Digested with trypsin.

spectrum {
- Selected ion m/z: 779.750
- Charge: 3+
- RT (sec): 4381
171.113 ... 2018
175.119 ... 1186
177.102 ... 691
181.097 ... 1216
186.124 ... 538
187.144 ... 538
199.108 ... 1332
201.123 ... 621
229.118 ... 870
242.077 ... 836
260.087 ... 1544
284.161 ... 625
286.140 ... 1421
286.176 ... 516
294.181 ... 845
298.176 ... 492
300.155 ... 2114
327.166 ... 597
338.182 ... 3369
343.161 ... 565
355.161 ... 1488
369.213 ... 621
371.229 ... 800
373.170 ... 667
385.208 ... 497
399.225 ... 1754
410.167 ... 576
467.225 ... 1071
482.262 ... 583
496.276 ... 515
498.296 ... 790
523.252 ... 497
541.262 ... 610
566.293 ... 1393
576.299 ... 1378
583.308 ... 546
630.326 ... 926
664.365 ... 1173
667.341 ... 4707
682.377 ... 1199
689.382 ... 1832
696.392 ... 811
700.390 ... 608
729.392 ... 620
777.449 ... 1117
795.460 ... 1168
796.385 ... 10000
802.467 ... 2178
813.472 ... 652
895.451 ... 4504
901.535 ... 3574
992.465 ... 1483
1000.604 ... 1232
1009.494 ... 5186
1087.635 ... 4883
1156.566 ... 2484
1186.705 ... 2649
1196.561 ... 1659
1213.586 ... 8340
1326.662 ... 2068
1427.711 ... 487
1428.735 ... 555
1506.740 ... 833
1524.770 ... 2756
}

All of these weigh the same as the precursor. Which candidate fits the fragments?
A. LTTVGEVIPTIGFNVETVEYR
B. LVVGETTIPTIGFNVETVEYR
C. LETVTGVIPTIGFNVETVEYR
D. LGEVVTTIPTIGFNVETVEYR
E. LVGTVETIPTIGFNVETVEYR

Option: D; peptide: LGEVVTTIPTIGFNVETVEYR.

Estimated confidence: confident
Assignments: 171.113 = b2, 175.119 = y1, 181.097 = internal-PT-H2O, 199.108 = internal-PT, 201.123 = internal-VT, 229.118 = internal-EV, 286.140 = internal-GEV, 300.155 = b3, 338.182 = y2, 343.161 = internal-NVE, 369.213 = internal-PTIG, 371.229 = a4, 385.208 = internal-GEVV, 399.225 = b4, 467.225 = y3, 498.296 = b5, 566.293 = y4, 630.326 = internal-PTIGFN, 667.341 = y5, 682.377 = b7-H2O, 700.390 = b7, 795.460 = b8-H2O, 796.385 = y6, 813.472 = b8, 895.451 = y7, 992.465 = y8-NH3, 1009.494 = y8, 1156.566 = y9, 1196.561 = y10-NH3, 1213.586 = y10, 1326.662 = y11, 1427.711 = y12, 1524.770 = y13